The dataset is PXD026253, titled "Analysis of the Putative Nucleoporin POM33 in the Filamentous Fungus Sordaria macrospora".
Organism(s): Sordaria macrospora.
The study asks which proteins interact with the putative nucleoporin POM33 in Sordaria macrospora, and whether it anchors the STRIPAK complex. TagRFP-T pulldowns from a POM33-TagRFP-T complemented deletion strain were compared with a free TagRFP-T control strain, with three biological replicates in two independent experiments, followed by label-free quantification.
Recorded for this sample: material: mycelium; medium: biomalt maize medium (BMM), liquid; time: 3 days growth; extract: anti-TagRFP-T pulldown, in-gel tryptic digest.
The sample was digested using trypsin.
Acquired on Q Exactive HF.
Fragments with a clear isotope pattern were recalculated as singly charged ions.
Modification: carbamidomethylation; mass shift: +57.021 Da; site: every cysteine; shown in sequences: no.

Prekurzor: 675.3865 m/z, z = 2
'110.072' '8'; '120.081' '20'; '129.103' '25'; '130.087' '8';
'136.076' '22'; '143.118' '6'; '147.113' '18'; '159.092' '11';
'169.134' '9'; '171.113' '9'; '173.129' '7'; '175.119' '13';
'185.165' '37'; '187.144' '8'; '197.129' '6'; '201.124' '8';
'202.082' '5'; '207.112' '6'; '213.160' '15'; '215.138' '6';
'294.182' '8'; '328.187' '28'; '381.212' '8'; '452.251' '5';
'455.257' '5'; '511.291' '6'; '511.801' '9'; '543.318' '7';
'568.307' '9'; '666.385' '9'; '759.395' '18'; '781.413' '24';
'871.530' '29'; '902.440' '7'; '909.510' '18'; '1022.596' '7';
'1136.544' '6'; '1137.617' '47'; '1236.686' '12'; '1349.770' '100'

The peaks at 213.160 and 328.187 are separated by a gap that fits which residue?
A gap of 115.027 fits aspartate (D), residue mass 115.027.

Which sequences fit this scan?
LVDLKDTIASFK, 0.99

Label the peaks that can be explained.
  147.113 y1
  294.182 y2
  381.212 y3
  452.251 y4
  666.385 y6
  781.413 y7
  909.510 y8
  455.257 y8++
  1022.596 y9
  511.801 y9++
  1137.617 y10
  1236.686 y11
  213.160 b2
  328.187 b3
  129.103 y1-H2O
  130.087 y1-NH3
  185.165 a2
  1349.770 prec
  187.144 int TI-CO
  197.129 int TI-H2O
  215.138 int TI
  120.081 imm. F

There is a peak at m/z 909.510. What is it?
At m/z 909.510: y8, corresponding to the last 8 residues (KDTIASFK), charge 1+.

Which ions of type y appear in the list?
y1, y2, y3, y4, y6, y7, y8, y9, y10 and y11.